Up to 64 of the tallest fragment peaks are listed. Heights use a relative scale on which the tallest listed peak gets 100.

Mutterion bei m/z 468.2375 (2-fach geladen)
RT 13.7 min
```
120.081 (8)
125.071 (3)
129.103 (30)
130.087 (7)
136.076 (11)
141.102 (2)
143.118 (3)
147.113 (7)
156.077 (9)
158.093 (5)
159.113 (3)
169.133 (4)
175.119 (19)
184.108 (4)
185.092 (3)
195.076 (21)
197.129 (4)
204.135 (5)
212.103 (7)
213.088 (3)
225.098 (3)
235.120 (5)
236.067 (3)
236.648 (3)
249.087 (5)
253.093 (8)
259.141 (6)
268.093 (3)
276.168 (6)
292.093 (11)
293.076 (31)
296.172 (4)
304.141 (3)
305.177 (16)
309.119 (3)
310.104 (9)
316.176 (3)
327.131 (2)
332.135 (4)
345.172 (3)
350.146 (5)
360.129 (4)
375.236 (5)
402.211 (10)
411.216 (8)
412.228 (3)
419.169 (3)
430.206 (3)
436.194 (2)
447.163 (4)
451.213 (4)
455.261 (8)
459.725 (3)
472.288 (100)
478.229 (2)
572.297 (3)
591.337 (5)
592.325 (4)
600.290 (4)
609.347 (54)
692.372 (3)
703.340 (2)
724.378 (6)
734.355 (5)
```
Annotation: 472.288 = y4, 609.347 = y5, 195.076 = b2-NH3, 175.119 = y1, 305.177 = y5 2+, 402.211 = y7-H2O 2+, 310.104 = b3-NH3, 411.216 = y7 2+, 253.093 = internal DH, 455.261 = y4-NH3, 212.103 = b2, 724.378 = y6, 259.141 = y2-NH3, 276.168 = y2, 375.236 = y3, 591.337 = y5-H2O, 158.093 = y1-NH3, 350.146 = internal PDH, 235.120 = internal HP, 592.325 = y5-NH3, 197.129 = internal PV, 184.108 = a2, 169.133 = internal PV-CO, 296.172 = y5-H2O 2+, 447.163 = b4-NH3, 236.648 = y4 2+, 225.098 = internal DH-CO, 213.088 = internal PD, 459.725 = prec-NH3 2+, 185.092 = internal PD-CO, 309.119 = b3-H2O, 327.131 = b3
Peptide: NPDHPVTR
P(correct): 0.99
Modified residues: none
Mass error: -1.7 ppm
Share of listed intensity explained: 64%
Backbone bonds with an ion: 7 of 7
Measured neutral mass: 934.460 Da

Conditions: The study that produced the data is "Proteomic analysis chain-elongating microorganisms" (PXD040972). The sample: organism: Clostridium kluyveri-dominated enrichment culture; material: cell pellet; medium: mineral medium. Enzymatic digestion was performed using trypsin. Instrument: Q Exactive, HCD.